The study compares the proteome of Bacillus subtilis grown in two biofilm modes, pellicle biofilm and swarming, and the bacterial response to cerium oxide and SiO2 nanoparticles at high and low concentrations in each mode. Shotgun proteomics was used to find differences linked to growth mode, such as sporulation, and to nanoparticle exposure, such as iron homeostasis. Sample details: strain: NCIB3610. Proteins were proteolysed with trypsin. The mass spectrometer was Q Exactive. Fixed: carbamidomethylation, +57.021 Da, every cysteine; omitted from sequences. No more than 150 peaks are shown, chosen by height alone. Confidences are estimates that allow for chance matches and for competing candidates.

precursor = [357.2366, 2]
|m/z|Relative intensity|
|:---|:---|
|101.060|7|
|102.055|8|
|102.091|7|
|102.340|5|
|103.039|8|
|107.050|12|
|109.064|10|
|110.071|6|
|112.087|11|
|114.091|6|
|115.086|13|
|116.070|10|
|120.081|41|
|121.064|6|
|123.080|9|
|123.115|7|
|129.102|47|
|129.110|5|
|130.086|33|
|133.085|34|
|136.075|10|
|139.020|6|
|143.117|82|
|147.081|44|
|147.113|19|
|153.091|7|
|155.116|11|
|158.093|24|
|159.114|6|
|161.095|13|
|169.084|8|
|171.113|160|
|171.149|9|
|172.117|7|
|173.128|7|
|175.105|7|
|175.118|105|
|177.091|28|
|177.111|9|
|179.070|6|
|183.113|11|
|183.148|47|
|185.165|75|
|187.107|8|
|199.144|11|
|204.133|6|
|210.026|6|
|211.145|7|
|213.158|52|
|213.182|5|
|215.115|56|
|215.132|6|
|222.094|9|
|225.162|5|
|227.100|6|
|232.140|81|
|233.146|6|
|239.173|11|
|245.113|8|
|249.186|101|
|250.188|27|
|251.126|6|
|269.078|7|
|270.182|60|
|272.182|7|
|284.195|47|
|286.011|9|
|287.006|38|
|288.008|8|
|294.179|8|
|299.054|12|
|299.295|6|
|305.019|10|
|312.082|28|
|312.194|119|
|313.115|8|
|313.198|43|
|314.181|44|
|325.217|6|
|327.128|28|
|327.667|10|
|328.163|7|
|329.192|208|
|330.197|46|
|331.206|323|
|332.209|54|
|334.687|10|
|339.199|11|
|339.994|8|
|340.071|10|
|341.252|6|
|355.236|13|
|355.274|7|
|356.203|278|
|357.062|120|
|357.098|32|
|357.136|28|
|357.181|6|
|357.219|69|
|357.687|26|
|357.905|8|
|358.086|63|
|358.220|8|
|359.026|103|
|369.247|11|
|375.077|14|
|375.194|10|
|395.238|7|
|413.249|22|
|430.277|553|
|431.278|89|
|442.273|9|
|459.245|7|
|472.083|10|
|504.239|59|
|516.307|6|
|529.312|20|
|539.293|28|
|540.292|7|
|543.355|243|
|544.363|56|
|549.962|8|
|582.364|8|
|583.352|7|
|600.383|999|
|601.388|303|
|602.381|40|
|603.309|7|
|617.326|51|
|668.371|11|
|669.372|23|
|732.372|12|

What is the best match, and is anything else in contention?
IGIVVGR - 99%

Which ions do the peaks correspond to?
175.118 (y1) | 232.140 (y2) | 331.206 (y3) | 430.277 (y4) | 543.355 (y5) | 272.182 (y5++) | 600.383 (y6) | 171.113 (b2) | 284.195 (b3) | 158.093 (y1-NH3) | 215.115 (y2-NH3) | 313.198 (y3-H2O) | 314.181 (y3-NH3) | 413.249 (y4-NH3) | 583.352 (y6-NH3) | 143.117 (a2) | 171.149 (internal VV-CO) | 185.165 (internal IV-CO) | 199.144 (internal VV) | 213.158 (internal IV) | 270.182 (internal GIV) | 369.247 (internal GIVV) | 112.087 (Imm-R-NH3) | 172.117 (b2 isotope) | 332.209 (y3 isotope) | 431.278 (y4 isotope) | 544.363 (y5 isotope) | 601.388 (y6 isotope)

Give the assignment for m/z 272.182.
That's y5++ at m/z 272.182, in other words the last 5 residues (IVVGR), charge 2+.

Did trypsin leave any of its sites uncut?
Missed cleavages: none.

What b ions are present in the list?
b2 and b3.